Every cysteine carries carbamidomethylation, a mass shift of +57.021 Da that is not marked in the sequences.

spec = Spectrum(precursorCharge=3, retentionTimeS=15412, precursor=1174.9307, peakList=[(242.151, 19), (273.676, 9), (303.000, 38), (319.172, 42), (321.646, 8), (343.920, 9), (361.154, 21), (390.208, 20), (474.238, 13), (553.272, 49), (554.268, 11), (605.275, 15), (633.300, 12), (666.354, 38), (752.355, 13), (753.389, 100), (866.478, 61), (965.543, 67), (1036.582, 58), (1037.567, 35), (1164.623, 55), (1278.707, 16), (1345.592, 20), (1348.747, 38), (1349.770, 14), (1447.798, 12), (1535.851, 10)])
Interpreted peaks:
y3 +SGR 319.172
y4 +A 390.208
y5 +Y 553.272
y6 +L 666.354
y7 +S 753.389
y8 +L 866.478
y9 +V 965.543
y10 +A 1036.582
y11 +Q 1164.623
y13 +AI 1348.747
y14 +V 1447.798
b5-H2O²⁺ 321.646
int(QI) 242.151
int(MTQ) 361.154
int(MTQI) 474.238
Leading candidate: [+42.0106]-EKMTQIMFEAFNTPAMYVAIQAVLSLYASGR
Estimated probability: 90%
Modified residues: acetylation on the N-terminus
Molecular formula: C159H248N38O46S3
Matched intensity: 75%
Bonds covered: 11 of 30
Source protein: Beta-actin-like protein 2 (ACTBL2, Q562R1)
Position in protein: 118-148
Species: Homo sapiens
Observed mass: 3521.770 Da
Residues the ladder does not order: E1-Y17, A19-I20, S29-R31

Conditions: The analysed material came from Homo sapiens. Digested with trypsin. The fragmentation method was HCD.